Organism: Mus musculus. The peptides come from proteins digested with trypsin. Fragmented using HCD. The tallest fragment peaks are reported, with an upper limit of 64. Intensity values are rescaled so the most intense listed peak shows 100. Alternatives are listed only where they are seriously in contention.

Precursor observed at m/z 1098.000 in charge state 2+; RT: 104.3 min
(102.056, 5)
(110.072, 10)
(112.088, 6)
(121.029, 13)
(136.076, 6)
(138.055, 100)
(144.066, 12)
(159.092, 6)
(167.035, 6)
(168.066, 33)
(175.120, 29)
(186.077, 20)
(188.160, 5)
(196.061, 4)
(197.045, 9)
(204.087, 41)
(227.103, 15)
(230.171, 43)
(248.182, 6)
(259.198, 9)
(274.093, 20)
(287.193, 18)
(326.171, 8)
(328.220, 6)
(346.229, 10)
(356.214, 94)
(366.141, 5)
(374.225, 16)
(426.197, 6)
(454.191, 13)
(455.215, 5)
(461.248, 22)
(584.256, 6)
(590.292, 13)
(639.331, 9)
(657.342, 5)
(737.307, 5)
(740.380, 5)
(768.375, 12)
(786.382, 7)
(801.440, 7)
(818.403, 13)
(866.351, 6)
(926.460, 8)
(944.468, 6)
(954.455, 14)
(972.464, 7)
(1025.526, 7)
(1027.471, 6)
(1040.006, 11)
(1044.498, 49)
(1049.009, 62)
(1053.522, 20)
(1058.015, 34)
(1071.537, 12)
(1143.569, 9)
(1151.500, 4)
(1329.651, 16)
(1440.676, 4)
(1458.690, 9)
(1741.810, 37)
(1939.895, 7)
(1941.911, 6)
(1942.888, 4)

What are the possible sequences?
[TMT6plex]-GS[Phospho]PGEEWVPEVEEASQR
Chance of being right: 0.99

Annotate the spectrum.
m/z 102.056: immonium E
m/z 112.088: immonium R-17
m/z 159.092: immonium W
m/z 175.120: y(1)
m/z 227.103: int PE
m/z 230.171: whole tag
m/z 259.198: a(1)
m/z 287.193: b(1)
m/z 326.171: int VPE
m/z 356.214: b(2)-98
m/z 426.197: a(2)
m/z 454.191: b(2)
m/z 455.215: int PEVE
m/z 461.248: y(4)
m/z 584.256: int PEVEE
m/z 590.292: y(5)
m/z 639.331: b(5)-98
m/z 737.307: b(5)
m/z 768.375: b(6)-98
m/z 818.403: y(7)
m/z 866.351: b(6)
m/z 954.455: b(7)-98
m/z 1027.471: y(9)-17
m/z 1044.498: y(9)
m/z 1049.009: prec-98^2
m/z 1053.522: b(8)-98
m/z 1143.569: y(10)
m/z 1151.500: b(8)
m/z 1329.651: y(11)
m/z 1440.676: y(12)-18
m/z 1458.690: y(12)
m/z 1741.810: y(15)

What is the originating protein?
Formin-2 (Fmn2, Q9JL04), residues 338 to 354.

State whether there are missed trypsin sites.
Missed cleavages: none.

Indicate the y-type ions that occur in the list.
y1, y4, y5, y7, y9, y10, y11, y12 and y15.